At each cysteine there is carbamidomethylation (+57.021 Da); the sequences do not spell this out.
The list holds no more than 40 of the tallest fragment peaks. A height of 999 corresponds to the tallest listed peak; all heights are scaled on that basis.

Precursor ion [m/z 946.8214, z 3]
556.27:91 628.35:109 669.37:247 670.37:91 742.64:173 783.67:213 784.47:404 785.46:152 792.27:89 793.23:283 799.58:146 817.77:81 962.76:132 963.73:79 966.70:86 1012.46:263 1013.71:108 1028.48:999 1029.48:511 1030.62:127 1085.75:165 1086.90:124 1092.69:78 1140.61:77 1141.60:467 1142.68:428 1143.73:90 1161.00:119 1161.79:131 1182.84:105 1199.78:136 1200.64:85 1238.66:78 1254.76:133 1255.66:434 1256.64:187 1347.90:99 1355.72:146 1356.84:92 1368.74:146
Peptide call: YLQLHEIDKDPMTLIIMDIDFFK
Confidence: secure
Runners-up: nothing close
Precursor error: +1.4 ppm
Matched intensity: 69%
From protein: diguanylate cyclase (B9G79_11600, A0A1Z3N9L6)
Residues: 220-242
Precursor neutral mass: 2837.442 Da
Residues the ladder does not order: Y1-L4, E6-D8, P11-M12, M17-D18, F21-K23
Fragment ions: 556.27 (y4), 669.37 (y5), 1028.48 (y8), 1141.60 (y9), 1254.76 (y10), 1355.72 (y11), 1092.69 (y18++), 1161.00 (y19++), 1012.46 (b8), 1140.61 (b9), 1255.66 (b10), 742.64 (b12++), 793.23 (b13++), 962.76 (b16++), 1085.75 (b18++), 1199.78 (b20++), 1238.66 (b10-NH3), 784.47 (y6 or b6), 670.37 (y5 isotope), 1029.48 (y8 isotope), 1256.64 (b10 isotope), 1356.84 (y11 isotope)

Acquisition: Sample details: organism: Bdellovibrio bacteriovorus; material: cells; extract: sucrose gradient top fraction (soluble cytosolic proteins); method: LTQ Orbitrap Velos, CID, 120 min stepped gradient. enzyme=trypsin. Fragmentation mode: CID. Expect fragment mass errors of up to 0.5 m/z.